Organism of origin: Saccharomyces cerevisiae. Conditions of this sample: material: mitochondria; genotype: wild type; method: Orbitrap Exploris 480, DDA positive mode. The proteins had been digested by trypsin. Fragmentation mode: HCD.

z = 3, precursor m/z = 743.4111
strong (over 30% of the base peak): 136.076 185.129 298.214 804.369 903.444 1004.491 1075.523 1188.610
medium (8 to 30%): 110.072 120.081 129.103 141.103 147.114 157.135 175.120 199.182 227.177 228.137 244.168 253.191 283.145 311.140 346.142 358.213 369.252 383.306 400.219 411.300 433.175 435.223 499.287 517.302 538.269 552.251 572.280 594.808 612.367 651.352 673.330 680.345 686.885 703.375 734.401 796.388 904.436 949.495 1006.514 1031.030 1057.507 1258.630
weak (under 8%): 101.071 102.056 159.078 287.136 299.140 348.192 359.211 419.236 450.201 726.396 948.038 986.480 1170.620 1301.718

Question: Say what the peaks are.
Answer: y1 +K = 147.114 | y3 +SN = 348.192 | y4 +S = 435.223 | y5 +H = 572.280 | y6 +T = 673.330 | y7 +M = 804.369 | y8 +V = 903.444 | y9 +T = 1004.491 | y10 +A = 1075.523 | y10++ = 538.269 | y11 +L = 1188.610 | y11++ = 594.808 | y12 +L = 1301.718 | y12++ = 651.352 | y1-H2O = 129.103 | y9-H2O = 986.480 | y10-H2O = 1057.507 | y11-H2O = 1170.620 | y14-H2O++ = 734.401 | y18-NH3++ = 948.038 | b3-H2O = 299.140 | b7-NH3 = 726.396 | LAL internal = 298.214 | ALLA internal = 369.252 | TQLG internal = 400.219 | LALL internal = 411.300 | immonium Q = 101.071 | immonium H = 110.072

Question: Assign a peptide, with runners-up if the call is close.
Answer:
#1 SQTQLGKLALLATVMTHSSNK | confident

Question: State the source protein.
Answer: [PIN+] prion protein RNQ1 (RNQ1, P25367), residues 87 to 107.

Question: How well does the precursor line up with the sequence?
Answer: +5.4 ppm, based on a calculated m/z of 743.4071.

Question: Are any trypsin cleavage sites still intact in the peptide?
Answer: The sequence shows 1: after K7.

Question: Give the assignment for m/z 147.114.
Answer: m/z 147.114 = y1; the last residue (K), charge 1+.